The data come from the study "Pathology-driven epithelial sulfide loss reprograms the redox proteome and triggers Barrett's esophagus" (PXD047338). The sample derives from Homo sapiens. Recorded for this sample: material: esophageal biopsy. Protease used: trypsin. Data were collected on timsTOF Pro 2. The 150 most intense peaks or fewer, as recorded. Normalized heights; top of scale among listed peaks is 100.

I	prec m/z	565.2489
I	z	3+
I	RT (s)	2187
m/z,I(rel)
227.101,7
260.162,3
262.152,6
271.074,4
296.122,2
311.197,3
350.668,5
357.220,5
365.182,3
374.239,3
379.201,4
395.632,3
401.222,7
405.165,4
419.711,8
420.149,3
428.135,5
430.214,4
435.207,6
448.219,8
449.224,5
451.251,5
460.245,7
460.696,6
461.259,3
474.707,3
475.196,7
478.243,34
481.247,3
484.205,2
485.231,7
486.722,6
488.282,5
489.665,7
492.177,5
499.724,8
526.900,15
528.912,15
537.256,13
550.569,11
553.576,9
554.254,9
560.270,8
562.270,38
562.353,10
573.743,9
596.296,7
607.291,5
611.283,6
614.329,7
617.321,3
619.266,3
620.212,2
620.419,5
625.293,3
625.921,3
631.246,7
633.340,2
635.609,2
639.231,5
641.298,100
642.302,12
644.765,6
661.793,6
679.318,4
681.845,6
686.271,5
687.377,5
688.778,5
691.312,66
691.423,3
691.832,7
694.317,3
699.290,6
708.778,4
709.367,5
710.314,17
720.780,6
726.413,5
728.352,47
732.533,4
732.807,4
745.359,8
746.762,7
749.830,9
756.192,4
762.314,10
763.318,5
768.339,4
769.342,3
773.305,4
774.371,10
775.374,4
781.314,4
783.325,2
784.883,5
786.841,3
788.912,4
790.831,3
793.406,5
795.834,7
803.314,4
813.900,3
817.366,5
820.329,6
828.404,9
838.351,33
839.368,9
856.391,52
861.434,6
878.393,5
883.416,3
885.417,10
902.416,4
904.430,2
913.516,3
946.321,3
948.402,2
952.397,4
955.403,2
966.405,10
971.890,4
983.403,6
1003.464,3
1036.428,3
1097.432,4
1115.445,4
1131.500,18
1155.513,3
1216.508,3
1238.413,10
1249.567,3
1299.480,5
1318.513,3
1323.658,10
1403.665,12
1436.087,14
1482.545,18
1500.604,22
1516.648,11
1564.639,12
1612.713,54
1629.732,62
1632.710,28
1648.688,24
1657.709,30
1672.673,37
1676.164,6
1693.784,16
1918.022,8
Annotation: y2 = 262.152 | y4 = 562.270 | y5 = 691.312 | y6 = 838.351 | y7 = 966.405 | y9 = 1216.508 | b4 = 478.243 | b5 = 641.298 | b7 = 856.391 | y3-H2O = 430.214 | y6-H2O = 820.329 | y7-H2O = 948.402 | y7-H2O++ = 474.707 | y7-NH3++ = 475.196 | y8-NH3 = 1036.428 | b6-H2O = 710.314 | b7-NH3 = 839.368 | b9-NH3 = 1115.445 | int SQM[+15.9949]E = 492.177 | b5 iso1 = 642.302
Sequences that fit: {"RFSSYSQM[+15.9949]ENWSR": "secure"}
PTMs: oxidation on M8
Elemental formula: C72H104N22O24S
Matched intensity: 29%
Backbone bonds with an ion: 7 of 12
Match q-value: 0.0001
Taxon: Homo sapiens
Observed mass: 1692.725 Da
Residues the ladder does not order: R1-S4, N10-W11, S12-R13